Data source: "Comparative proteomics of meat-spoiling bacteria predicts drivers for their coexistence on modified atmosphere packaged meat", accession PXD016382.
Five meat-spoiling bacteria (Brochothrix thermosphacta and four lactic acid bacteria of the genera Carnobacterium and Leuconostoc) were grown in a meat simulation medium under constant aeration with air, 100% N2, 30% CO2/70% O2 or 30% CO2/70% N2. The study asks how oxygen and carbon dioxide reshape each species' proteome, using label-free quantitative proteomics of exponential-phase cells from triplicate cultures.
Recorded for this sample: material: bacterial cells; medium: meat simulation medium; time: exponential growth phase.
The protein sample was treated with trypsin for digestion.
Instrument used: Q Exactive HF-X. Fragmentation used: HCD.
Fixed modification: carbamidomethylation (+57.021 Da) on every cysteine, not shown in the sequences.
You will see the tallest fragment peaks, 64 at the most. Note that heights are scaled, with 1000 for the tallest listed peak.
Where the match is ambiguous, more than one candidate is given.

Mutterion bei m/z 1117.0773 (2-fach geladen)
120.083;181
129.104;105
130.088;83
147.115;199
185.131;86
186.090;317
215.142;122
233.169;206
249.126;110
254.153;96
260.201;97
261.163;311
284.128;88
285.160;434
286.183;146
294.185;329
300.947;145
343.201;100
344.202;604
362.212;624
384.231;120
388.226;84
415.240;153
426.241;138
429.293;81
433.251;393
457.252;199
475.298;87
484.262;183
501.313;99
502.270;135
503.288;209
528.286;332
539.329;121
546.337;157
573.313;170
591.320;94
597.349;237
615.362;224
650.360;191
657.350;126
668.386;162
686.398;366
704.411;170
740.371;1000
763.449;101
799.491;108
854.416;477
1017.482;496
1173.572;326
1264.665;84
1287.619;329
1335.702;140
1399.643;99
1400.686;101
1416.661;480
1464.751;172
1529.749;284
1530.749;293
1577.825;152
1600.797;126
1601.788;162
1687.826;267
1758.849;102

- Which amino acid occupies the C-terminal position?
  Lysine (K).

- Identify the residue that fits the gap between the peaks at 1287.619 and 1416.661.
  The gap equals 129.042 and corresponds to glutamate (E), which has a residue mass of 129.043.

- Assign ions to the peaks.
  y1 = 147.115; y2 = 294.185; y3 = 457.252; y4 = 528.286; y6 = 740.371; y7 = 854.416; y8 = 1017.482; y10 = 1173.572; y11 = 1287.619; y12 = 1416.661; y13 = 1529.749; y14 = 1600.797; y15 = 1687.826; y16 = 1758.849; b2 = 261.163; b3 = 362.212; b4 = 475.298; b5 = 546.337; b7 = 704.411; y1-H2O = 129.104; y1-NH3 = 130.088; y12-NH3 = 1399.643; b3-H2O = 344.202; b6-H2O = 615.362; b7-H2O = 686.398; a2 = 233.169; internal LA = 185.131; internal TL = 215.142; internal FT = 249.126; internal PDA = 284.128; internal LASA = 343.201; internal FTLA = 433.251; imm F = 120.083; y13+i = 1530.749; y14+i = 1601.788

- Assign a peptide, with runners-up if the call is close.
  1. IFTLASAIENGVYNPDAYFK | 99%

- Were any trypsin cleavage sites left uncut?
  Missed cleavages: none.